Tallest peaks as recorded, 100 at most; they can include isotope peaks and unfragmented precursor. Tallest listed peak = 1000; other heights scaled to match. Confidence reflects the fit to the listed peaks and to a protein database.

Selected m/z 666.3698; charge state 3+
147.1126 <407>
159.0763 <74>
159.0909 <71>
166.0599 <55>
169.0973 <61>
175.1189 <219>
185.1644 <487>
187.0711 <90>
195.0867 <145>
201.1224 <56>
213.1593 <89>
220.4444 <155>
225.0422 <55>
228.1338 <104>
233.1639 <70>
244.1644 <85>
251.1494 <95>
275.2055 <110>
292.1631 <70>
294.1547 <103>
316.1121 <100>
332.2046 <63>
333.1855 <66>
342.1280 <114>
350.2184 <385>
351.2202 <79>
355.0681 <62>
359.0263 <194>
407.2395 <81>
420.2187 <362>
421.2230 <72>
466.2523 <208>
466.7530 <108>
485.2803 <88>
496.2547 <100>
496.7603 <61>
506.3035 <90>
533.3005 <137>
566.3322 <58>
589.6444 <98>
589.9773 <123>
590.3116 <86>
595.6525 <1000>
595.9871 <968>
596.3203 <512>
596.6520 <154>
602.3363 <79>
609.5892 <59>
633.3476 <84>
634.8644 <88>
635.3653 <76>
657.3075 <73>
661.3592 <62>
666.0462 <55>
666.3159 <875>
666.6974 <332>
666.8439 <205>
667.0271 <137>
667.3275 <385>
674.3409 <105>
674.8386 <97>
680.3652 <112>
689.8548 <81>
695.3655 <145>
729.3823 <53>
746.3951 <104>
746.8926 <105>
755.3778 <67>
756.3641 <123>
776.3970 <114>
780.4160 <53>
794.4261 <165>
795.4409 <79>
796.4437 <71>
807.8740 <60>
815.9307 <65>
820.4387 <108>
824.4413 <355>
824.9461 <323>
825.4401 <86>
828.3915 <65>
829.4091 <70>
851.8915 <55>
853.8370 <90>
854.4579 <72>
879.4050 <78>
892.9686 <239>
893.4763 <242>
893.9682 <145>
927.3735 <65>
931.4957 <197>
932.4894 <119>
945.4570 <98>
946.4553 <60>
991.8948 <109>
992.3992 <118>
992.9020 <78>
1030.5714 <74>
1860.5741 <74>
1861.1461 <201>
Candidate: VIHGVINSFVHVEQYKK
Confidence: confident
Other contenders: none found
Mods: none
Monoisotopic mass: 1996.0894 Da
Error: -0.9 ppm
Protein: Cullin-2 (CUL2, Q13617)
Protein's organism: Homo sapiens
Observed mass: 1996.088 Da
Order taken from the database: N7-F9
Ions assigned:
- y1, 147.11
- a2, 185.16
- b2, 213.16
- y2, 275.21
- int. HGV, 294.15
- b3-H2O, 332.20
- b3, 350.22
- b3 M+1, 351.22
- b4, 407.24
- int. QYK, 420.22
- int. QYK M+1, 421.22
- y7++, 466.25
- y7++ M+1, 466.75
- b5, 506.30
- y4, 566.33
- y15+++, 595.65
- y15+++ M+1, 595.99
- y15+++ M+2, 596.32
- y15+++ M+3, 596.65
- b11++, 602.34
- y16+++, 633.35
- y11++, 689.85
- y5, 695.37
- y12++, 746.40
- y12++ M+1, 746.89
- b14++, 780.42
- y6, 794.43
- y14-NH3++, 815.93
- y14++, 824.44
- y14++ M+1, 824.95
- y15++, 892.97
- y15++ M+1, 893.48
- y7, 931.50
- y8, 1030.57

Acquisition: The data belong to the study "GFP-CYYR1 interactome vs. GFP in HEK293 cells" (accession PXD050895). In terms of species, the sample is from Homo sapiens. The sample: strain: HEK293; material: cell lysate; extract: GFP-Trap affinity pull-down. Peptides were produced with trypsin as the protease. Which instrument and fragmentation? Q Exactive HF-X and HCD.